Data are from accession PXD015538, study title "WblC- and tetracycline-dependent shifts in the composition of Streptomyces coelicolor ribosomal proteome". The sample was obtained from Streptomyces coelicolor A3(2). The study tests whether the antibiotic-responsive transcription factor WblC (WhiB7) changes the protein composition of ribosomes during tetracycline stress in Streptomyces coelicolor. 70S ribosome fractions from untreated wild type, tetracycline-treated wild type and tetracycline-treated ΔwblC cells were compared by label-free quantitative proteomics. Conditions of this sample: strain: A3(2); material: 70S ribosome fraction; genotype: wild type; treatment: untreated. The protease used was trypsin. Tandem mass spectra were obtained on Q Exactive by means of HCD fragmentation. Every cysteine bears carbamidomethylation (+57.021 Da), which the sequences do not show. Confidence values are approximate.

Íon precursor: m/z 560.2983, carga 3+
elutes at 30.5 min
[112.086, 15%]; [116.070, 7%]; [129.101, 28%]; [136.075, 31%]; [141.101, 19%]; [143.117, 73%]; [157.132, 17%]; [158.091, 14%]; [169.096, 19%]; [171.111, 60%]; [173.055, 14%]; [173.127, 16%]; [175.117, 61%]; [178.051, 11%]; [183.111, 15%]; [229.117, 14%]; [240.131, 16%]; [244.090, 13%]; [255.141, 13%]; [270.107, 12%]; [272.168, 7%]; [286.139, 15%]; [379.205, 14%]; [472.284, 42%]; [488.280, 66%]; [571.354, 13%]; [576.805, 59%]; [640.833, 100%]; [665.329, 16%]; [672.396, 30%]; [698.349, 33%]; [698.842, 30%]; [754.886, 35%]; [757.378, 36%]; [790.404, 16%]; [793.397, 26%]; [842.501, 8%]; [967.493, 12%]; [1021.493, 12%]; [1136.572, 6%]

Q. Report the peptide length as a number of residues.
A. Residue count: 17.

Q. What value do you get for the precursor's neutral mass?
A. Evaluating 3 × (m/z − 1.00728) gives 1677.873 Da.

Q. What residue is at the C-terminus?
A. R (arginine).

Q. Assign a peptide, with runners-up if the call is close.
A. VALDGAPAARPGDLAER
Estimated confidence: 0.99

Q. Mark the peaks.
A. 112.086 is imm R-NH3, 141.101 is int(AP-CO), 143.117 is a2, 158.091 is y1-NH3, 169.096 is int(AP), 171.111 is b2, 173.055 is int(DG), 175.117 is y1, 229.117 is int(LD), 240.131 is int(APA), 244.090 is int(DGA), 270.107 is int(PGD), 286.139 is int(LDG), 488.280 is y4, 576.805 is y11(2+), 640.833 is y13(2+), 698.349 is y14(2+), 754.886 is y15(2+), 757.378 is y7, 790.404 is y16(2+), 967.493 is y9-NH3

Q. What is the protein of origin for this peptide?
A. Uridine kinase (SCO1975, Q93JI7), residues 33 to 49.

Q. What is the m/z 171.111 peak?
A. m/z 171.111 is assigned as b2, that is, the first 2 residues (VA), charge 1+.

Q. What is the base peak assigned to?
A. Ion: y13(2+). m/z: 640.833. Corresponds to the last 13 residues (GAPAARPGDLAER), charge 2+.

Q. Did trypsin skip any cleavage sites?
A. Missed cleavages: none.